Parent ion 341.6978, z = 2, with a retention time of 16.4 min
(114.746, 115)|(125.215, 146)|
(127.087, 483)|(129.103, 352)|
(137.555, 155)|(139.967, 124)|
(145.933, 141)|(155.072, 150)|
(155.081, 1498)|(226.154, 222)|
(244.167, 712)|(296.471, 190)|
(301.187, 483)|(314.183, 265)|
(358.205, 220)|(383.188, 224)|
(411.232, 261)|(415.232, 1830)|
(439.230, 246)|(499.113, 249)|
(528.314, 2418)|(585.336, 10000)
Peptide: PGLGGGPK
Est. probability: 0.99
Elemental formula: C30H51N9O9 | Calculated mass: 681.3810 Da | Matched intensity: 91% | Cleavages seen: 6 of 7 | Order taken from the database: P7-K8
Marked peaks: 127.087 a_2; 129.103 y_1-18; 155.081 b_2; 226.154 y_2-18; 244.167 y_2; 301.187 y_3; 358.205 y_4; 411.232 a_6; 415.232 y_5; 439.230 b_6; 528.314 y_6; 585.336 y_7

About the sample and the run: Sample species: Homo sapiens. The fragments were produced by HCD.